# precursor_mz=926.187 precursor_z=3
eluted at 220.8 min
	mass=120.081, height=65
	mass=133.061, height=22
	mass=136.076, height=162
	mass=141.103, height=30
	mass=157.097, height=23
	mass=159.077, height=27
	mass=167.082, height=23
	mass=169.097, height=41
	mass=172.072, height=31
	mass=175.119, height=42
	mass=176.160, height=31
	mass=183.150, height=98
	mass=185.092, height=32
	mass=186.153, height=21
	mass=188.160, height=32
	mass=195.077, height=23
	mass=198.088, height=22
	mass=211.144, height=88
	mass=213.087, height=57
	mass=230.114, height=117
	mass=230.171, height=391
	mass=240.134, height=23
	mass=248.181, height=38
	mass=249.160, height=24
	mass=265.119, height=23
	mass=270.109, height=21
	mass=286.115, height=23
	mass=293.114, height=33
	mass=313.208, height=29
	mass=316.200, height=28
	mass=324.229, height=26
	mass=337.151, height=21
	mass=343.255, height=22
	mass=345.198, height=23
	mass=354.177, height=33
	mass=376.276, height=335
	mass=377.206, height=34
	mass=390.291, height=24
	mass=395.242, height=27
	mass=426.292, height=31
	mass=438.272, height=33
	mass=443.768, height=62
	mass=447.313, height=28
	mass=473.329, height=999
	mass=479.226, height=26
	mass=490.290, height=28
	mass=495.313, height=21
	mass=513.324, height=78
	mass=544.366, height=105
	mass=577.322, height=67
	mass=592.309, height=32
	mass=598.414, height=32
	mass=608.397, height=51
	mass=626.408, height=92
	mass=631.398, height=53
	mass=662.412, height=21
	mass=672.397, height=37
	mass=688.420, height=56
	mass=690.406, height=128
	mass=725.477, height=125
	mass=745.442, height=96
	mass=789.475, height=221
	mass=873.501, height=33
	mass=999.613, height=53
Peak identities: y1 +K[TMT6plex] = 376.28; y2 +P = 473.33; y3 +A = 544.37; y4 +S = 631.40; y4 2+ = 316.20; y5 +G = 688.42; y6 +G = 745.44; y8 +GA = 873.50; b1 +[TMT6plex]-M[Oxidation] = 377.21; b2 +L = 490.29; b3 +S = 577.32; b4 +I = 690.41; b5 +V = 789.48; b7 +PL = 999.61; b2-CH4SO = 426.29; b3-CH4SO = 513.32; b4-CH4SO = 626.41; b4-H2O = 672.40; b5-CH4SO = 725.48; a4 = 662.41; AP-CO internal = 141.10; TG internal = 159.08; AP internal = 169.10; NG internal = 172.07; PL-CO internal = 183.15; PL internal = 211.14; TGA internal = 230.11; YE-CO internal = 265.12; NGGG internal = 286.12; YE internal = 293.11; PLL internal = 324.23; PLLN internal = 438.27; imm Y = 136.08; intact tag = 230.17
Peptide matches:
1. [TMT6plex]-M[Oxidation]LSIVPLLNGGGLYETGAGGSAPK[TMT6plex] - 99%
Mods: a TMT 6/10/11-plex tag on the N-terminus, oxidation on M1 and a TMT 6/10/11-plex tag on K24 | Calculated mass: 2775.5246 Da | Explained intensity: 80%

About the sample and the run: Digested with trypsin. MS instrument: Q Exactive HF | fragmentation: HCD.